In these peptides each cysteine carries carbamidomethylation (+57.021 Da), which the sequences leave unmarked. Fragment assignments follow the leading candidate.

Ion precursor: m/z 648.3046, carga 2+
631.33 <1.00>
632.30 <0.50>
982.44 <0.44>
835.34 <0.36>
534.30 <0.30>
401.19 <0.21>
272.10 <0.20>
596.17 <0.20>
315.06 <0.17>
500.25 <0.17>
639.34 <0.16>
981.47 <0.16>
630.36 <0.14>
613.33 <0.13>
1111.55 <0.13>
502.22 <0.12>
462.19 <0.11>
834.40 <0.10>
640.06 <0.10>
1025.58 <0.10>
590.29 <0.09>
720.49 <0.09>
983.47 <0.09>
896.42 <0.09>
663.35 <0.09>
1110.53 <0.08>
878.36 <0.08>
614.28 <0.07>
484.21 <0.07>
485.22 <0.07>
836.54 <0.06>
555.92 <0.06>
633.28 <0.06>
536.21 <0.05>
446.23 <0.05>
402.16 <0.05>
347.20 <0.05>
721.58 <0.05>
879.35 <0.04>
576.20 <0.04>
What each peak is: y(2) 272.10, b(3) 315.06, y(3) 401.19, y(3) 13C 402.16, b(4) 462.19, y(4) 500.25, y(9)^2 555.92, b(5) 576.20, b(6) 633.28, precursor-H2O^2 639.34, precursor-NH3^2 640.06, y(5) 663.35, y(6) 720.49, y(6) 13C 721.58, y(7) 834.40, b(8)-NH3 878.36, b(8)-NH3 13C 879.35, y(8) 981.47, y(9) 1110.53
Peptide: NAEFNGYVEPR
Confidence: very high, 99%
Modifications: none | Molecular formula: C57H82N16O19 | Calculated mass: 1294.5942 Da | Precursor mass error: +0.3 ppm | Bonds covered: 8 of 10 | Species: Thermaerobacillus caldiproteolyticus | Observed mass: 1294.595 Da | Residues whose order the peaks leave open: N1-A2, P10-R11

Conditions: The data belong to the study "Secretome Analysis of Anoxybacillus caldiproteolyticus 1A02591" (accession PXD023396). The sample originates from Thermaerobacillus caldiproteolyticus. Protease for the digest: trypsin. Spectra were acquired by CID fragmentation; the instrument was LTQ Orbitrap Elite. Low-resolution MS/MS; allow 0.5 m/z on fragment masses.